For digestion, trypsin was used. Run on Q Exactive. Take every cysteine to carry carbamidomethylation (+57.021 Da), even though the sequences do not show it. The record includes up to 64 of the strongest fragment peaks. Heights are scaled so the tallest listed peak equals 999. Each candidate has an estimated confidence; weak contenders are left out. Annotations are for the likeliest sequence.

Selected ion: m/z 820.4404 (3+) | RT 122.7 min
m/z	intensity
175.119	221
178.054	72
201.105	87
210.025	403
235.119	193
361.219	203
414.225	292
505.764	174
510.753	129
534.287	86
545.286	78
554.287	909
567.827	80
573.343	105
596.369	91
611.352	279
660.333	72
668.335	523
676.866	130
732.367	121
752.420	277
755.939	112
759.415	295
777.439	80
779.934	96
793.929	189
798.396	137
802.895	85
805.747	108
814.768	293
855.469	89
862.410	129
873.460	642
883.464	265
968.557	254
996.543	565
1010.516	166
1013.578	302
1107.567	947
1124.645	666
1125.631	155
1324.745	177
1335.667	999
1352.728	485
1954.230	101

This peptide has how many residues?
Residues: 20.

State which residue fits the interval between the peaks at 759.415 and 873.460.
Taking the difference yields 114.045, in agreement with asparagine (N), residue mass 114.043.

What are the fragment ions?
175.12 is y1, 573.34 is y5, 759.42 is y6, 873.46 is y7, 1010.52 is y8, 505.76 is y8^2+, 1107.57 is y9, 554.29 is y9^2+, 1335.67 is y11, 668.34 is y11^2+, 414.23 is b3, 752.42 is b6, 883.46 is b7, 996.54 is b8, 1124.65 is b9, 611.35 is b10^2+, 1352.73 is b11, 676.87 is b11^2+, 793.93 is b13^2+, 545.29 is y9-18^2+, 855.47 is a7, 968.56 is a8, 1324.75 is a11, 814.77 is precursor-17^3+, 235.12 is internal-PH

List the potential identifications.
#1 AWRPLQMLKPMPHNWSPTLR (99%)